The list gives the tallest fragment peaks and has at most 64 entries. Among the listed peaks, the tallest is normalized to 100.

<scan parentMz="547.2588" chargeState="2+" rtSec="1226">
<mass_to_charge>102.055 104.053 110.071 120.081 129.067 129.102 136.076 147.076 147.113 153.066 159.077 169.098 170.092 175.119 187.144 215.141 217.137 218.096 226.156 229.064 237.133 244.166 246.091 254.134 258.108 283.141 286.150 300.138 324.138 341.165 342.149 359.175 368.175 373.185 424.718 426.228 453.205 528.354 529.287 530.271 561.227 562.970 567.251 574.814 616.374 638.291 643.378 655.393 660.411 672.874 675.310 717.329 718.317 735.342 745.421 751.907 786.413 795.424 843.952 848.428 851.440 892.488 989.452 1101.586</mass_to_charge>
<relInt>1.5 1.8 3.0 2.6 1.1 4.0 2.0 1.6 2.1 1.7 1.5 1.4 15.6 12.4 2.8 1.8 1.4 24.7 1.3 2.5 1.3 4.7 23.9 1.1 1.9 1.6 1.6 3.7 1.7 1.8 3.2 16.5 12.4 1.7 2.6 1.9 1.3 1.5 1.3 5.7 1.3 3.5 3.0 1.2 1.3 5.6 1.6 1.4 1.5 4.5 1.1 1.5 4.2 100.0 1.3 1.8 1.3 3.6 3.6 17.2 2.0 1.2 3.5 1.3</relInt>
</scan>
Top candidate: NMLPANYDR
Match probability: 0.99
Calculated mass: 1092.5022 Da
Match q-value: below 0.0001
Protein match: Uncharacterized protein (Celly_0893, F0RDH7)
Protein's organism: Cellulophaga lytica
Measured neutral mass: 1092.503 Da
Residues whose order the peaks leave open: N1-M2, Y7-D8
Ions assigned:
175.119 → y1
453.205 → y3
567.251 → y4
638.291 → y5
735.342 → y6
368.175 → y6++
848.428 → y7
424.718 → y7++
246.091 → b2
359.175 → b3
717.329 → y6-H2O
718.317 → y6-NH3
229.064 → b2-NH3
341.165 → b3-H2O
342.149 → b3-NH3
218.096 → a2
169.098 → internal PA
283.141 → internal PAN
561.227 → internal PANYD
104.053 → immonium M
136.076 → immonium Y

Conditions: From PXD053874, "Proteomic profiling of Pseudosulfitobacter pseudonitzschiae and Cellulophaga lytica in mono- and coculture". Organisms in this study: Cellulophaga lytica and Pseudosulfitobacter pseudonitzschiae. The sample: material: cells from agar colonies; medium: RMAR agar (1.2% agar). Digestion of the proteins employed trypsin. MS2 spectra: HCD, acquired on Orbitrap Exploris 480.